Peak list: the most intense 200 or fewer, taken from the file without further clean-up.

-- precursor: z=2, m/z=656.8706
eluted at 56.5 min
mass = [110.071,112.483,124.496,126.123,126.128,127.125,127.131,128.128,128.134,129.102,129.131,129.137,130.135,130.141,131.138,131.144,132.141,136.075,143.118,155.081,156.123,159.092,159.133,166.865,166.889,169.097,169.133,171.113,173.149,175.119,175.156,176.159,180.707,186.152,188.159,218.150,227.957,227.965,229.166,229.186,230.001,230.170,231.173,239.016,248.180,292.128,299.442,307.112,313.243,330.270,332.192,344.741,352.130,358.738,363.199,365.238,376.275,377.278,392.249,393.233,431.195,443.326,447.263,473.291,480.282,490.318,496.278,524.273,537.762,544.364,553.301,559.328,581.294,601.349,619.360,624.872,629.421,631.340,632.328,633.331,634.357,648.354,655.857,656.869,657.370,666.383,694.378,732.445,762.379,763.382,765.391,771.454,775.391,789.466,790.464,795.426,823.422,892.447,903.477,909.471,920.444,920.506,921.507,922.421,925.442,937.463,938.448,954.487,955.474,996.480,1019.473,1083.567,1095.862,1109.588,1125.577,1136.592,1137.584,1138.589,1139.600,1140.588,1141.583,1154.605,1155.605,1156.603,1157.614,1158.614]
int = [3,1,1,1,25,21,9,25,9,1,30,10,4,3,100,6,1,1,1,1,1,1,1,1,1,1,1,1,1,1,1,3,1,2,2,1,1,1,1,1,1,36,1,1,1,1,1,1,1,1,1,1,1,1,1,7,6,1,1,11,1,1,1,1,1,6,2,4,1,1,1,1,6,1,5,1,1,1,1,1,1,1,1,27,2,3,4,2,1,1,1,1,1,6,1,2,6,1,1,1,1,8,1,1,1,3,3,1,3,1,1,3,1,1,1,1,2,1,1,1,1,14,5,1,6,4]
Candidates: {"[TMT6plex]-YMGLENK[TMT6plex]": "very strong, 99%"}
Modifications: a TMT 6/10/11-plex tag on the N-terminus and a TMT 6/10/11-plex tag on K7 | Chemical formula: C53[13C]8H99N11[15N]2O16S | Monoisotopic mass: 1311.7263 Da | Error: +0.3 ppm | Share of listed intensity explained: 83% | Bonds covered: 6 of 6 | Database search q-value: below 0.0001 | Neutral mass: 1311.727 Da | Stretches of unproven order: none
Annotated peaks: 126.12 is reporter | 126.13 is reporter | 127.13 is reporter | 127.13 is reporter | 128.13 is reporter | 128.13 is reporter | 129.13 is reporter | 129.14 is reporter | 130.14 is reporter | 130.14 is reporter | 131.14 is reporter | 131.14 is reporter | 132.14 is reporter iso1 | 136.08 is immonium Y | 143.12 is GL-CO internal | 171.11 is GL internal | 230.17 is tag ion | 231.17 is tag ion iso1 | 365.24 is a1 | 376.28 is y1 | 377.28 is y1 iso1 | 393.23 is b1 | 431.20 is MGLE internal | 473.29 is y2-NH3 | 490.32 is y2 | 496.28 is a2 | 524.27 is b2 | 553.30 is a3 | 581.29 is b3 | 601.35 is y3-H2O | 619.36 is y3 | 648.35 is precursor-NH3++ | 656.87 is precursor++ | 657.37 is precursor++ iso1 | 666.38 is a4 | 694.38 is b4 | 732.45 is y4 | 771.45 is y5-H2O | 789.47 is y5 | 790.46 is y5 iso1 | 795.43 is a5 | 823.42 is b5 | 903.48 is y6-NH3 | 909.47 is a6 | 920.44 is b6-NH3 | 920.51 is y6 | 921.51 is y6 iso1 | 937.46 is b6

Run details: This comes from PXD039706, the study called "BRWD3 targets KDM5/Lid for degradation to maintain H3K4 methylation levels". The material is from Drosophila melanogaster. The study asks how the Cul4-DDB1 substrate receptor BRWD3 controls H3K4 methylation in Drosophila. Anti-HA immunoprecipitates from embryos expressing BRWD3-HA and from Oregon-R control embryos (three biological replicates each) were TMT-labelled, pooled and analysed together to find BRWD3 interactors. Experimental condition: material: embryos; time: 18-24 h after egg laying; extract: anti-HA immunoprecipitation; mixed conditions: BRWD3-HA IP and Oregon-R control IP, 3 replicates each. Peptides were generated by digestion with trypsin. These are HCD spectra acquired on Orbitrap Fusion.